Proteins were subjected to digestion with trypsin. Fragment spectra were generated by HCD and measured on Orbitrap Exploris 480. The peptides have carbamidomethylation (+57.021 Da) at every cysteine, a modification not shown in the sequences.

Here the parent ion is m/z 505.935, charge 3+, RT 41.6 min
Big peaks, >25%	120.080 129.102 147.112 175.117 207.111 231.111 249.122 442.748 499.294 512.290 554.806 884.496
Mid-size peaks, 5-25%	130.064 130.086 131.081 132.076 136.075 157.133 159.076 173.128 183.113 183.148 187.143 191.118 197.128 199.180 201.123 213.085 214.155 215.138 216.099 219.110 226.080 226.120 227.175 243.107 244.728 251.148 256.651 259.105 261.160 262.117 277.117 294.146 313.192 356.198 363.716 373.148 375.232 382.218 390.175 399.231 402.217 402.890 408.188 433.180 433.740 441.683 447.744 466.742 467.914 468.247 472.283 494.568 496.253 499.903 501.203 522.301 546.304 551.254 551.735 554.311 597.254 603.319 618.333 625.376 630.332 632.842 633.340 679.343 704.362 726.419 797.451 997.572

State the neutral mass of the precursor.
1514.783 Da, from (m/z − 1.00728) × 3.

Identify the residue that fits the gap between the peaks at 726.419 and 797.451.
The difference is 71.032, which corresponds to alanine (A), residue mass 71.037.

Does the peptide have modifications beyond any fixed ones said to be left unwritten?
Nope.

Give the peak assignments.
175.117: y1 +R | 375.232: y3 +SL | 512.290: y4 +H | 256.651: y4^2+ | 625.376: y5 +L | 313.192: y5^2+ | 726.419: y6 +T | 363.716: y6^2+ | 797.451: y7 +A | 399.231: y7^2+ | 884.496: y8 +S | 442.748: y8^2+ | 997.572: y9 +I | 499.294: y9^2+ | 277.117: b2 +EF | 433.740: y8-18^2+ | 554.311: y10-18^2+ | 554.806: y10-17^2+ | 259.105: b2-18 | 373.148: b3-18 | 501.203: b4-18 | 249.122: a2 | 131.081: internal SA-28 | 159.076: internal SA | 173.128: internal IS-28 | 183.113: internal IS-18 | 187.143: internal TL-28 | 197.128: internal TL-18 | 201.123: internal IS | 215.138: internal TL | 243.107: internal NQ | 251.148: internal LH | 262.117: internal FN | 390.175: internal FNQ | 120.080: imm F

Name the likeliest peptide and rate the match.
EFNQISATLHSLR (0.99)

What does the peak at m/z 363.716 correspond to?
m/z 363.716 is y6^2+: the last 6 residues (TLHSLR), charge 2+.

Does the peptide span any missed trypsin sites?
No.

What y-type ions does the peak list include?
y1, y3, y4, y5, y6, y7, y8 and y9.

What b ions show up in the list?
b2.